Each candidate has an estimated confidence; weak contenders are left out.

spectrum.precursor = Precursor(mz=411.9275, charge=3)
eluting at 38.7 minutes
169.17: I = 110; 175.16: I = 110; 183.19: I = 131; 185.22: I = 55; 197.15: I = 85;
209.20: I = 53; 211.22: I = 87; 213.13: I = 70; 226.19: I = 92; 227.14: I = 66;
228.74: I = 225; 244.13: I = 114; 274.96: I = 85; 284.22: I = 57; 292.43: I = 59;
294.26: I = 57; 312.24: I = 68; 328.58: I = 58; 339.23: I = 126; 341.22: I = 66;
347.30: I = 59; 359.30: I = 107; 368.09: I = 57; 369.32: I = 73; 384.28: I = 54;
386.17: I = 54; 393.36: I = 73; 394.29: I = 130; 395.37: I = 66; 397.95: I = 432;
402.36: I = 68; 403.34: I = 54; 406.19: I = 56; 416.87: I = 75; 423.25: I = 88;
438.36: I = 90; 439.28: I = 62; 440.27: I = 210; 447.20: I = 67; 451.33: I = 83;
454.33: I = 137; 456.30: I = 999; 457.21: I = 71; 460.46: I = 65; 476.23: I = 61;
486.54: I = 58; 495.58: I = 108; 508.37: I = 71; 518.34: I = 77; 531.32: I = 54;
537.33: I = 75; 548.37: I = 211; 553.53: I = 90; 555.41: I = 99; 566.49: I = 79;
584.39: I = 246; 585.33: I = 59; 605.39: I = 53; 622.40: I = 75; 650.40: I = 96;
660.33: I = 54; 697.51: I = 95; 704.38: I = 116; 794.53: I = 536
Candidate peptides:
- KDPVPLKPLAR (99%)
Modified residues: none | Precursor mass error: +0.1 ppm | Bonds covered: 8 of 10 | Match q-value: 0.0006 | Organism: Pogona vitticeps
Assigned peaks: y1 (175.16), b2-H2O (226.19), y4++ (228.74), b2 (244.13), y3 (359.30), y7++ (397.95), b4-NH3 (423.25), b8++ or y4-H2O (438.36), b4 (440.27), y4 (456.30), y4 isotope (457.21), b5 (537.33), y10++ (553.53), y5 (584.39), y5 isotope (585.33), b6 (650.40), y6 (697.51), y7 (794.53)

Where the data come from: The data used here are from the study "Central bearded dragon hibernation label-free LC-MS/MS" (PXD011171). The sample was taken from Pogona vitticeps. enzyme=trypsin. Analysis was carried out on Orbitrap Fusion Lumos. MS2 resolution: low (0.5 m/z tolerance).